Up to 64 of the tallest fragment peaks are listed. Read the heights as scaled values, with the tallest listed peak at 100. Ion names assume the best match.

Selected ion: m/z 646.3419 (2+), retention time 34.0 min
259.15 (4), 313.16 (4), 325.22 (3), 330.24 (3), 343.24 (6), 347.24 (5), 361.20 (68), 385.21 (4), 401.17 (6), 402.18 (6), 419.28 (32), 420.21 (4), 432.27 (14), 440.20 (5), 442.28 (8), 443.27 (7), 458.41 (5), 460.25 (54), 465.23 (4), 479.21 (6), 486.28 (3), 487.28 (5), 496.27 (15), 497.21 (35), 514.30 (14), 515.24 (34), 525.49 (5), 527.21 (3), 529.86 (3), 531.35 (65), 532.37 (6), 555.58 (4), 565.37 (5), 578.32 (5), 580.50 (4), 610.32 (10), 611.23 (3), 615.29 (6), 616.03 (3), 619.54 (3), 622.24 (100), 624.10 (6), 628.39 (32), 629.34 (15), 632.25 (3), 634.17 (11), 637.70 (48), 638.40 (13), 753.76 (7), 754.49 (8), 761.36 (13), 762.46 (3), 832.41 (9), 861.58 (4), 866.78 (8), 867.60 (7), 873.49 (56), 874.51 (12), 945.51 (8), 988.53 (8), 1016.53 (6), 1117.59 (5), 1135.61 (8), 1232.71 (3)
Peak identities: 347.24 [y_3]; 460.25 [y_4]; 531.35 [y_5]; 873.49 [y_9]; 988.53 [y_10]; 1135.61 [y_11]; 419.28 [b_3]; 632.25 [b_6]; 761.36 [b_7]; 832.41 [b_8]; 945.51 [b_9]; 1016.53 [b_10]; 259.15 [y_2-NH3]; 330.24 [y_3-NH3]; 442.28 [y_4-H2O]; 514.30 [y_5-NH3]; 401.17 [b_3-H2O]; 402.18 [b_3-NH3]; 515.24 [b_5-H2O]; 615.29 [b_6-NH3]; 637.70 [parent-H2O²⁺]; 420.21 [b_3 isotope]; 532.37 [y_5 isotope]; 762.46 [b_7 isotope]; 874.51 [y_9 isotope]
Rank 1: RFDGGVEAIATR [high]
Precursor error: +0.9 ppm
Explained intensity: 48%
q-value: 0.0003
Organism: Homo sapiens
Termini: one end was not made by the enzyme
Order not shown by the fragments: G4-V6, T11-R12

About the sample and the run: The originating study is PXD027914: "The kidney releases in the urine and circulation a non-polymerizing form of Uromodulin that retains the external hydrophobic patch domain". The specimen is from Homo sapiens. Experimental condition: method: Orbitrap Fusion Lumos, chymotrypsin digest, CID. The peptides result from digestion with chymotrypsin. Fragmentation by CID. Fragment masses are of low resolution, good to about 0.5 m/z.